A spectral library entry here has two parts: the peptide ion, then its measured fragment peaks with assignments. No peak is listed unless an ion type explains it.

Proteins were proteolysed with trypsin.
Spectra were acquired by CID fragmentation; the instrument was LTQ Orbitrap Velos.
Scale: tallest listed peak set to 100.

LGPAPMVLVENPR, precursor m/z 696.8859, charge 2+
-----
268.165 : 3 [b(3)]
272.171 : 6 [y(2)]
311.207 : 20 [a(4)]
339.202 : 23 [b(4)]
386.214 : 13 [y(3)]
436.254 : 2 [b(5)]
496.256 : 2 [int(PAPMV)]
515.257 : 15 [y(4)]
527.788 : 20 [y(9)++]
567.297 : 5 [b(6)]
597.304 : 2 [y(5)-NH3]
611.834 : 71 [y(11)++]
614.325 : 19 [y(5)]
640.344 : 15 [y(12)++]
666.363 : 17 [b(7)]
727.408 : 24 [y(6)]
779.447 : 11 [b(8)]
826.480 : 8 [y(7)]
878.516 : 8 [b(9)]
957.515 : 5 [y(8)]
1007.561 : 8 [b(10)]
1054.571 : 100 [y(9)]
1104.584 : 2 [b(11)-NH3]
1121.604 : 3 [b(11)]
-----
Posterior probability: 99%